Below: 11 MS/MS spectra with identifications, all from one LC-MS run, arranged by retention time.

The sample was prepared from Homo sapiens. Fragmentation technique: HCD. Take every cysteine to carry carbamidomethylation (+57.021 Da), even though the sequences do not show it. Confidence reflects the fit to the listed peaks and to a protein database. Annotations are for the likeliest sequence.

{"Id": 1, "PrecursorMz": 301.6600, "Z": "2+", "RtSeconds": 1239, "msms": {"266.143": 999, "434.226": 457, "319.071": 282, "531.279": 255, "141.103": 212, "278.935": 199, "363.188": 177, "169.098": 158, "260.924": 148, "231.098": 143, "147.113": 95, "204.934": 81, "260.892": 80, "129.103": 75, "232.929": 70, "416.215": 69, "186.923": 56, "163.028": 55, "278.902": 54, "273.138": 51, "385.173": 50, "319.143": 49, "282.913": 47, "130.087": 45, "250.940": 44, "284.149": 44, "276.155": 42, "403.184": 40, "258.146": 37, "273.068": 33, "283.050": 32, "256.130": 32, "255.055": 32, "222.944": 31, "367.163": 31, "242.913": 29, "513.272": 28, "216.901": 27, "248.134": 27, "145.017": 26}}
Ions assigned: 147.113 -> y1, 276.155 -> y2, 363.188 -> y3, 434.226 -> y4, 531.279 -> y5, 266.143 -> y5(2+), 169.098 -> b2, 129.103 -> y1-H2O, 130.087 -> y1-NH3, 258.146 -> y2-H2O, 416.215 -> y4-H2O, 513.272 -> y5-H2O, 141.103 -> a2, 256.130 -> internal PAS, 385.173 -> internal PASE
Call: APASEK
Posterior probability: 0.90
Formula: C25H43N7O10
Measured neutral mass: 601.305 Da
Order not fixed by the main ion series: none

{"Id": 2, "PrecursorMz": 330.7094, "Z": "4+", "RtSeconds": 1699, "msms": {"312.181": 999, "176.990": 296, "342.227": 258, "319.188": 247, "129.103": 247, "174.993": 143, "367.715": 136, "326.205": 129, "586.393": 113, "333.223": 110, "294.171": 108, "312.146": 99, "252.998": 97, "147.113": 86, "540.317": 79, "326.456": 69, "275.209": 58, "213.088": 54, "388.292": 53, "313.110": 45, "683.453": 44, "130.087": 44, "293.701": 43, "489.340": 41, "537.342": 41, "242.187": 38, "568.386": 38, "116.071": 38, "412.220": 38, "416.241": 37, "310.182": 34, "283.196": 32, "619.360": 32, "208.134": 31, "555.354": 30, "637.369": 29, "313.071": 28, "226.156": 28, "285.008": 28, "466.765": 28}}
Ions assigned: 147.113 -> y1, 275.209 -> y2, 388.292 -> y3, 489.340 -> y4, 586.393 -> y5, 293.701 -> y5(2+), 683.453 -> y6, 342.227 -> y6(2+), 226.156 -> b2, 637.369 -> b6, 319.188 -> b6(2+), 367.715 -> b7(2+), 416.241 -> b8(2+), 466.765 -> b9(2+), 129.103 -> y1-H2O, 130.087 -> y1-NH3, 568.386 -> y5-H2O, 333.223 -> y6-H2O(2+), 619.360 -> b6-H2O, 310.182 -> b6-H2O(2+), 326.205 -> prec-H2O(4+), 213.088 -> internal PD, 242.187 -> internal LK, 412.220 -> internal KAPD, 537.342 -> internal PPTLK, 326.456 -> prec-H2O(4+)+i
Call: PKKAPDPPTLKK
Posterior probability: 0.99
Formula: C61H106N16O16
Measured neutral mass: 1318.808 Da
Order not fixed by the main ion series: P1-K2, K3-D6

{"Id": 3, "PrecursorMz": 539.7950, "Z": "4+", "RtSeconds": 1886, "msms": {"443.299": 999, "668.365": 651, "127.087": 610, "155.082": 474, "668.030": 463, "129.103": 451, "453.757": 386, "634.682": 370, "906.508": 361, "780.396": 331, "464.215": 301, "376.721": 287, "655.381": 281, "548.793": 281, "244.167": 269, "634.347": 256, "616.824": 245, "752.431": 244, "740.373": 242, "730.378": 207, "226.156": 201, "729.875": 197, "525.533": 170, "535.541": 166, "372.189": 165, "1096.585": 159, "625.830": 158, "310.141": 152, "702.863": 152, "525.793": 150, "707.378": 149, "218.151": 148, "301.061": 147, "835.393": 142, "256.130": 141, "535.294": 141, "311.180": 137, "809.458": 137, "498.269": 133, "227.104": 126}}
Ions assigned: 218.151 -> y2, 443.299 -> y4, 655.381 -> y6, 752.431 -> y7, 376.721 -> y7(2+), 809.458 -> y8, 906.508 -> y9, 453.757 -> y9(2+), 634.347 -> y19(3+), 668.030 -> y20(3+), 155.082 -> b2, 256.130 -> b3, 625.830 -> b13(2+), 702.863 -> b15(2+), 616.824 -> b13-H2O(2+), 127.087 -> a2, 535.294 -> prec-H2O(4+), 535.541 -> prec-NH3(4+), 226.156 -> internal PK, 310.141 -> internal PPD, 372.189 -> internal AGKD, 464.215 -> internal PGPPD, 634.682 -> y19(3+)+i, 668.365 -> y20(3+)+i
Call: GPTGERPLAAGKDPGPPDPKKA
Posterior probability: 0.90
Formula: C94H154N28O30
Measured neutral mass: 2155.151 Da
Order not fixed by the main ion series: G1-P2, G4-D13, P17-D18, P19-K20, K21-A22

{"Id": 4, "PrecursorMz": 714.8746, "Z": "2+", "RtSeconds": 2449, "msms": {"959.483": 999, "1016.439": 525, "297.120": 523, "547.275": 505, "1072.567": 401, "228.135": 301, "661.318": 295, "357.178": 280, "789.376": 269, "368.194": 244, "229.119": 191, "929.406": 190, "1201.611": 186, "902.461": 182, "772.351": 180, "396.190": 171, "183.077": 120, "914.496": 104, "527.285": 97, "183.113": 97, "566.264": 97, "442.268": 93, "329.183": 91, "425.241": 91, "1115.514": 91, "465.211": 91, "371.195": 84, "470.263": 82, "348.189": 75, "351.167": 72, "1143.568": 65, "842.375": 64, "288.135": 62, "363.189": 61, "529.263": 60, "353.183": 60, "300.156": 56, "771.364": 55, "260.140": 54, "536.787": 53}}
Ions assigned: 363.189 -> y3, 547.275 -> y5, 661.318 -> y6, 789.376 -> y7, 902.461 -> y8, 959.483 -> y9, 1072.567 -> y10, 536.787 -> y10(2+), 1201.611 -> y11, 228.135 -> b3, 357.178 -> b4, 470.263 -> b5, 527.285 -> b6, 529.263 -> y5-H2O, 771.364 -> y7-H2O, 772.351 -> y7-NH3, 329.183 -> a4, 442.268 -> a5, 229.119 -> internal VE, 300.156 -> internal AVE
Call: GAVELGIQNPSTDK
Posterior probability: 0.99
Formula: C60H101N17O23
Measured neutral mass: 1427.735 Da
Order not fixed by the main ion series: G1-V3, P10-S11, T12-K14

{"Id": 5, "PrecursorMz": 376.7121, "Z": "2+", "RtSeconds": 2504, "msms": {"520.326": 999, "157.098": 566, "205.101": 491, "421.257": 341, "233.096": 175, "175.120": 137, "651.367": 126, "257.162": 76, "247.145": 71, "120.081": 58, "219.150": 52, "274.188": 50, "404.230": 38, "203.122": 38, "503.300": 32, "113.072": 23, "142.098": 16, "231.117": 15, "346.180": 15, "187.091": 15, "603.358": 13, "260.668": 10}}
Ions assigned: 175.120 -> y1, 274.188 -> y2, 421.257 -> y3, 520.326 -> y4, 260.668 -> y4(2+), 651.367 -> y5, 233.096 -> b2, 257.162 -> y2-NH3, 404.230 -> y3-NH3, 503.300 -> y4-NH3, 205.101 -> a2, 203.122 -> internal MV-CO, 219.150 -> internal VF-CO, 231.117 -> internal MV, 247.145 -> internal VF, 120.081 -> F immonium
Call: TMVFVR
Posterior probability: 0.99
Formula: C34H57N9O8S
Measured neutral mass: 751.410 Da
Order not fixed by the main ion series: none

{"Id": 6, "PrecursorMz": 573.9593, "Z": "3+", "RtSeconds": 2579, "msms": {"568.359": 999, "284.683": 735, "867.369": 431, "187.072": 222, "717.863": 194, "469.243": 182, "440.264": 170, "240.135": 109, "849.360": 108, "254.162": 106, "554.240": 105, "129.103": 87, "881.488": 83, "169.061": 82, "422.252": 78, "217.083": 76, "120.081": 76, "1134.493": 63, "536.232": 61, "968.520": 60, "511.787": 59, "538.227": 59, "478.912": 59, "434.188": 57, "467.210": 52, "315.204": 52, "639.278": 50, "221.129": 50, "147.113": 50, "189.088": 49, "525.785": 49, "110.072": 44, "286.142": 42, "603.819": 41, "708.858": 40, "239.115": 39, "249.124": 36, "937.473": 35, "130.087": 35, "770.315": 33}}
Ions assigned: 147.113 -> y1, 315.204 -> y3, 568.359 -> y5, 284.683 -> y5(2+), 881.488 -> y8, 968.520 -> y9, 603.819 -> y11(2+), 717.863 -> y13(2+), 478.912 -> y13(3+), 187.072 -> b2, 286.142 -> b3, 129.103 -> y1-H2O, 130.087 -> y1-NH3, 708.858 -> y13-H2O(2+), 169.061 -> b2-H2O, 1134.493 -> b11-H2O, 189.088 -> internal TD-CO, 217.083 -> internal TD, 239.115 -> internal TH, 254.162 -> internal PR, 422.252 -> internal PRPA, 467.210 -> internal PMTH, 554.240 -> internal PMTHS, 110.072 -> H immonium
Call: EGVPMTHSPTDPRPAK
Posterior probability: 0.99
Formula: C73H118N22O24S
Measured neutral mass: 1718.856 Da
Order not fixed by the main ion series: E1-G2, P4-M5, T6-H7, P9-D11, P12-R13, P14-A15

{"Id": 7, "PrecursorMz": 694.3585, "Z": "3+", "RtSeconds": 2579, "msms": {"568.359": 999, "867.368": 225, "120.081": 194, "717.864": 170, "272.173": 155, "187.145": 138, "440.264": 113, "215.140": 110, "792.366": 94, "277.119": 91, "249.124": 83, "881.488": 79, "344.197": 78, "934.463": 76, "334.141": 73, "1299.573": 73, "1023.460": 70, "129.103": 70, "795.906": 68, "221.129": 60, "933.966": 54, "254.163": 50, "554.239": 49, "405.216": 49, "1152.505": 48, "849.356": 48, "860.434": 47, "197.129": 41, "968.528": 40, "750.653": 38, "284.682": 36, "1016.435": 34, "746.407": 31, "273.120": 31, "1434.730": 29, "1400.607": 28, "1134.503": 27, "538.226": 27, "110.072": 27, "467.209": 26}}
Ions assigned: 568.359 -> y5, 284.682 -> y5(2+), 881.488 -> y8, 968.528 -> y9, 1434.730 -> y13, 717.864 -> y13(2+), 795.906 -> y15(2+), 860.434 -> y16(2+), 933.966 -> y17(2+), 215.140 -> b2, 129.103 -> y1-H2O, 197.129 -> b2-H2O, 344.197 -> b3-H2O, 187.145 -> a2, 221.129 -> internal TF-CO, 249.124 -> internal TF, 254.163 -> internal PR, 277.119 -> internal FE, 334.141 -> internal FEG, 467.209 -> internal PMTH, 554.239 -> internal PMTHS, 110.072 -> H immonium, 120.081 -> F immonium, 934.463 -> y17(2+)+i
Call: LTFEGVPMTHSPTDPRPAK
Posterior probability: 0.90
Formula: C92H145N25O28S
Measured neutral mass: 2080.054 Da
Order not fixed by the main ion series: L1-T2, G5-V6, P7-H10, P12-D14, P15-K19

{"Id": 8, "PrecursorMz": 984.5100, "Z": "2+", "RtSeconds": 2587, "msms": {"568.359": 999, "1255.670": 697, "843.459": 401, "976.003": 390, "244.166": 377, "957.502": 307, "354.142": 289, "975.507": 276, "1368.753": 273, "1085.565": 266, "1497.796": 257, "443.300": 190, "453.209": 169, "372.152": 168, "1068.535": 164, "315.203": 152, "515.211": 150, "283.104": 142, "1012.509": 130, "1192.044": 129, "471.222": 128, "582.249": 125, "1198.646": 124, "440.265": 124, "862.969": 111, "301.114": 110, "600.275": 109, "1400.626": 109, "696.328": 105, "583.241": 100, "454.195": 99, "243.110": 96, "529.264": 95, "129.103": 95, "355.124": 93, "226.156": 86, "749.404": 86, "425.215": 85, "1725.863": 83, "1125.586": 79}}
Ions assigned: 244.166 -> y2, 315.203 -> y3, 443.300 -> y4, 843.459 -> y8, 957.502 -> y9, 1085.565 -> y10, 1198.646 -> y11, 1255.670 -> y12, 1368.753 -> y13, 1497.796 -> y14, 749.404 -> y14(2+), 862.969 -> y17(2+), 301.114 -> b3, 372.152 -> b4, 471.222 -> b5, 129.103 -> y1-H2O, 226.156 -> y2-H2O, 1068.535 -> y10-NH3, 283.104 -> b3-H2O, 354.142 -> b4-H2O, 355.124 -> b4-NH3, 453.209 -> b5-H2O, 454.195 -> b5-NH3, 582.249 -> b6-H2O, 583.241 -> b6-NH3, 696.328 -> b7-NH3, 975.507 -> prec-H2O(2+), 976.003 -> prec-NH3(2+), 243.110 -> internal QN, 529.264 -> internal PSTDK
Call: ENGAVELGIQNPSTDKAPK
Posterior probability: 0.99
Formula: C83H138N24O31
Measured neutral mass: 1967.005 Da
Order not fixed by the main ion series: E1-N2, P12-D15, P18-K19

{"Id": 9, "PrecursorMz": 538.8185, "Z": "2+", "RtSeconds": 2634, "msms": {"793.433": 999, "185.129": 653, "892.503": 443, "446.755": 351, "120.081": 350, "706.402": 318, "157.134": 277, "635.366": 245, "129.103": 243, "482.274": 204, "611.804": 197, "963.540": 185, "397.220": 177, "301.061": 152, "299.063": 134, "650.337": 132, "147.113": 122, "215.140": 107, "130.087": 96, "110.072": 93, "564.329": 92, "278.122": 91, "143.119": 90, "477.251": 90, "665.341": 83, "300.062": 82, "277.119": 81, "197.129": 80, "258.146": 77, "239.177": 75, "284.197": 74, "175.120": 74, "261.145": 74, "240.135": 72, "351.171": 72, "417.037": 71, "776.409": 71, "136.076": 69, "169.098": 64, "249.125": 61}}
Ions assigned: 147.113 -> y1, 564.329 -> y4, 635.366 -> y5, 706.402 -> y6, 793.433 -> y7, 397.220 -> y7(2+), 892.503 -> y8, 446.755 -> y8(2+), 963.540 -> y9, 482.274 -> y9(2+), 185.129 -> b2, 284.197 -> b3, 129.103 -> y1-H2O, 130.087 -> y1-NH3, 776.409 -> y7-NH3, 157.134 -> a2, 240.135 -> internal AVS-H2O, 258.146 -> internal AVS, 120.081 -> F immonium
Call: IAVSAANRFK
Posterior probability: 0.99
Formula: C48H81N15O13
Measured neutral mass: 1075.622 Da
Order not fixed by the main ion series: N7-F9

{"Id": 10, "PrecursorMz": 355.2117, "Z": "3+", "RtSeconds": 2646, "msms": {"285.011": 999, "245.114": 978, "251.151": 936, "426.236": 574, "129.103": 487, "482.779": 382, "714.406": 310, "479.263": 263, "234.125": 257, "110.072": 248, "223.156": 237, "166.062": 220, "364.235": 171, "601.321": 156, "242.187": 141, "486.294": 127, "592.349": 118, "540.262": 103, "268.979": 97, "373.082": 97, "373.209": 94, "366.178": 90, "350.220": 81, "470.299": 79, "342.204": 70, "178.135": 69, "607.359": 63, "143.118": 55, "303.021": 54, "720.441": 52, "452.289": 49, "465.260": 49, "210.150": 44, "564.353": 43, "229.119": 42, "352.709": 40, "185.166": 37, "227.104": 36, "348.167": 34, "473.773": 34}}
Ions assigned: 245.114 -> y2, 373.209 -> y3, 486.294 -> y4, 601.321 -> y5, 714.406 -> y6, 426.236 -> y7(2+), 482.779 -> y8(2+), 350.220 -> b3, 227.104 -> y2-H2O, 473.773 -> y8-H2O(2+), 185.166 -> a2, 342.204 -> internal LDL, 364.235 -> internal LHL, 366.178 -> internal HLD, 470.299 -> internal LDLK, 479.263 -> internal LHLD, 110.072 -> H immonium
Call: VLHLDLKPE
Posterior probability: 0.99
Formula: C49H82N12O14
Measured neutral mass: 1062.613 Da
Order not fixed by the main ion series: P8-E9

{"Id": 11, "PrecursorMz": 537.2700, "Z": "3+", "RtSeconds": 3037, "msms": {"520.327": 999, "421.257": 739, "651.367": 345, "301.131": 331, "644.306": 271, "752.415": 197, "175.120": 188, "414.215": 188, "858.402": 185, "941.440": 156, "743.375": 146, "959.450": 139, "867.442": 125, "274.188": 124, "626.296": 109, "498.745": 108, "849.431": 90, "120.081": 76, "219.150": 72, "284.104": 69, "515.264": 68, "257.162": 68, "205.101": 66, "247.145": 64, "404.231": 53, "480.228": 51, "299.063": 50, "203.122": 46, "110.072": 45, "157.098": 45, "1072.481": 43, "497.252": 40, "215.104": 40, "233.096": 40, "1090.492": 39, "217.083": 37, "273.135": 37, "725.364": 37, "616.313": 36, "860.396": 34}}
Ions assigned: 175.120 -> y1, 274.188 -> y2, 421.257 -> y3, 520.327 -> y4, 651.367 -> y5, 752.415 -> y6, 867.442 -> y7, 301.131 -> b2, 414.215 -> b3, 515.264 -> b4, 644.306 -> b5, 743.375 -> b6, 858.402 -> b7, 959.450 -> b8, 480.228 -> b8(2+), 1090.492 -> b9, 257.162 -> y2-NH3, 404.231 -> y3-NH3, 849.431 -> y7-H2O, 497.252 -> b4-H2O, 626.296 -> b5-H2O, 725.364 -> b6-H2O, 941.440 -> b8-H2O, 1072.481 -> b9-H2O, 273.135 -> a2, 616.313 -> a5, 205.101 -> internal TM-CO, 215.104 -> internal VD, 217.083 -> internal DT, 219.150 -> internal VF-CO, 233.096 -> internal TM, 247.145 -> internal VF, 110.072 -> H immonium, 120.081 -> F immonium
Call: YHLTEVDTMVFVR
Posterior probability: 0.90
Formula: C73H112N18O21S
Measured neutral mass: 1608.788 Da
Order not fixed by the main ion series: Y1-H2